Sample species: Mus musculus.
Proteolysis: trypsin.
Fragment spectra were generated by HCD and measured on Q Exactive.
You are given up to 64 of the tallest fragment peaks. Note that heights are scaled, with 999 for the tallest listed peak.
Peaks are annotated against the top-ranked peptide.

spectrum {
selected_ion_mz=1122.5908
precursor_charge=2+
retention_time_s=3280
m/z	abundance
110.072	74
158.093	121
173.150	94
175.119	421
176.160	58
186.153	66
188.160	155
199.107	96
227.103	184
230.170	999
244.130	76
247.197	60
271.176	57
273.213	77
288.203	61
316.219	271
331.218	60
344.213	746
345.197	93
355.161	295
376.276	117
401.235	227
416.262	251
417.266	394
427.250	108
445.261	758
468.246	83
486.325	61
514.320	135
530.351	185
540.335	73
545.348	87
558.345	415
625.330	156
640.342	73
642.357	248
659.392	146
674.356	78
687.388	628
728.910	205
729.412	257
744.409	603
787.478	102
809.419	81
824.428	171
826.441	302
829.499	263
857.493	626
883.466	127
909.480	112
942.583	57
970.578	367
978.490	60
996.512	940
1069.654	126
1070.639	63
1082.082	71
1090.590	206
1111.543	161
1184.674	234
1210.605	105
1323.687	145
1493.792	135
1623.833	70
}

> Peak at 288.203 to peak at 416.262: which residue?
Delta = 128.059; match: glutamine (Q) (residue mass 128.059).

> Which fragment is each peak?
mz,ion
175.119,y1 +R
288.203,y2 +L
416.262,y3 +Q
642.357,y5 +PE
826.441,y7 +PS
344.213,b1 +[TMT6plex]-N
445.261,b2 +T
558.345,b3 +L
687.388,b4 +E
744.409,b5 +G
857.493,b6 +L
970.578,b7 +L
1069.654,b8 +V
1184.674,b9 +D
158.093,y1-NH3
271.176,y2-NH3
625.330,y5-NH3
809.419,y7-NH3
909.480,y8-CH4SO
996.512,y9-CH4SO
1111.543,y10-CH4SO
1210.605,y11-CH4SO
1323.687,y12-CH4SO
1493.792,y14-CH4SO
427.250,b2-H2O
540.335,b3-H2O
316.219,a1
417.266,a2
530.351,a3
659.392,a4
829.499,a6
942.583,a7
1090.590,precursor-CH4SO++
199.107,PE-CO internal
227.103,PE internal
355.161,PEQ internal
468.246,PEQL internal
230.170,whole tag

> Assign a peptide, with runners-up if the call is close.
[TMT6plex]-NTLEGLLVDSM[Oxidation]PSPEQLR
Assignment confidence: 0.99

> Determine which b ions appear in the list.
b1, b2, b3, b4, b5, b6, b7, b8 and b9.

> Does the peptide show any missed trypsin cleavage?
No.

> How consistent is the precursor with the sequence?
Theory gives m/z 1122.5908; the error is then 0.0 ppm.

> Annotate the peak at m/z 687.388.
Peak at m/z 687.388, assigned b4: the first 4 residues (NTLE), charge 1+.